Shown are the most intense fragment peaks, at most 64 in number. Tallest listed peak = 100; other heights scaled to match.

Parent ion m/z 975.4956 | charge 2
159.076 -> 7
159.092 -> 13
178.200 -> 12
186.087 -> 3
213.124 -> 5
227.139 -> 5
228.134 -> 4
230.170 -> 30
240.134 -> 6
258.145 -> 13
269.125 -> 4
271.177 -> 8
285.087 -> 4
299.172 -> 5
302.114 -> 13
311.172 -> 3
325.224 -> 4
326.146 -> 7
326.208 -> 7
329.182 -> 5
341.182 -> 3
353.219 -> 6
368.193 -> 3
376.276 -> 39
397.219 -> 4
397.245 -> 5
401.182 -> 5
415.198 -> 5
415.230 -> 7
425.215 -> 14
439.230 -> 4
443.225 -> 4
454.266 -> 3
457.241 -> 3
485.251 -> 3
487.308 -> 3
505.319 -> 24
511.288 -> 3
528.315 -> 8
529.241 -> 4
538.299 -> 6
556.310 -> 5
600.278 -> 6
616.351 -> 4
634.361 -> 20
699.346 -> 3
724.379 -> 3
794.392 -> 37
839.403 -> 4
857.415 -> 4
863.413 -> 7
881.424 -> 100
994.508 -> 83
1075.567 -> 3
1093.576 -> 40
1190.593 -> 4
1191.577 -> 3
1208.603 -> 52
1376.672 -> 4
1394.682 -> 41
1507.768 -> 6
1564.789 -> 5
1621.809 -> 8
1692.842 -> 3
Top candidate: TGVAGGLWDVLSC(cam)EEK(tmt) (very high)
Elemental formula: C82[13C]4H137N20[15N]O28S
Intensity explained: 86%
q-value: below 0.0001
Taxon: Mus musculus
Neutral mass: 1948.977 Da
Explained peaks: b2 159.076, immonium W 159.092, internal-AGG 186.087, internal-GVA 228.134, cleaved tag 230.170, b3-H2O 240.134, b3 258.145, internal-AGGL 299.172, internal-WD 302.114, b4-H2O 311.172, b4 329.182, b5-H2O 368.193, y1 376.276, internal-WDV 401.182, internal-LWD 415.198, a6 415.230, b6-H2O 425.215, b6 443.225, y2-H2O 487.308, y2 505.319, a7 528.315, b7-H2O 538.299, b7 556.310, y3-H2O 616.351, y3 634.361, b8-H2O 724.379, y4 794.392, b9-H2O 839.403, b9 857.415, y5-H2O 863.413, y5 881.424, y6 994.508, y7-H2O 1075.567, y7 1093.576, y8-H2O 1190.593, y8-NH3 1191.577, y8 1208.603, y9-H2O 1376.672, y9 1394.682, y10 1507.768, y11 1564.789, y12 1621.809, y13 1692.842

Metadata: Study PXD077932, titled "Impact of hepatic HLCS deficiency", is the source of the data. The sample is from Mus musculus. Sample details: run type: fraction series; material: liver; genotype: Hlcs floxed; time: 24 h fasted; tmt mix: eGFP-injected control and iCre-injected Hlcs liver knockout; fraction: 13. The digesting enzyme was trypsin. MS2 spectra: HCD, acquired on Orbitrap Fusion Lumos.